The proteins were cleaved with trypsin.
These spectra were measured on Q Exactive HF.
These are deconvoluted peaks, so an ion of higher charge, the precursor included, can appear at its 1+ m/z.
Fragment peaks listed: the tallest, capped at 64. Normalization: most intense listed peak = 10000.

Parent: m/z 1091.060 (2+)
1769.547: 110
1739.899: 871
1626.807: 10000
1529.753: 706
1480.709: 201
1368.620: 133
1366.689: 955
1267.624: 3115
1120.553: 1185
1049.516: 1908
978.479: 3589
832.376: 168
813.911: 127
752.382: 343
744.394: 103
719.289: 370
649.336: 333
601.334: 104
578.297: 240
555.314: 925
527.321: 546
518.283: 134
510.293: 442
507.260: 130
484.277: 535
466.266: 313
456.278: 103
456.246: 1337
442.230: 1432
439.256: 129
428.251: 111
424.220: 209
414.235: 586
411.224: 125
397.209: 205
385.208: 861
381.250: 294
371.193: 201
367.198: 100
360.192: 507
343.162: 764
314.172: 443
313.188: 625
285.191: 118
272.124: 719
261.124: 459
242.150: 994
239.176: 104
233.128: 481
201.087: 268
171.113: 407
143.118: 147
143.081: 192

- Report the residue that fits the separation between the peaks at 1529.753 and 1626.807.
  The peaks are 97.054 apart, matching proline (P) with residue mass 97.053.

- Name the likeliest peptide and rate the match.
  AVAAELPYVFAAPESFEELK, probability 0.99

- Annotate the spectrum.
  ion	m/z
y4	518.283
y6	752.382
y8	978.479
y9	1049.516
y10	1120.553
y11	1267.624
y12	1366.689
y13	1529.753
y14	1626.807
y14++	813.911
y15	1739.899
b2	171.113
b3	242.150
b4	313.188
b5	442.230
b6	555.314
b5-H2O	424.220
a2	143.118
a4	285.191
a5	414.235
a6	527.321
internal-AA	143.081
internal-AE	201.087
internal-PY-CO	233.128
internal-PY	261.124
internal-AAE	272.124
internal-AEL	314.172
internal-PYV	360.192
internal-VAAE	371.193
internal-AAEL	385.208
internal-AELP	411.224
internal-PYVF	507.260
internal-PYVFA	578.297
internal-PYVFAA	649.336
internal-PESFEE	719.289

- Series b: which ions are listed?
  b2, b3, b4, b5 and b6.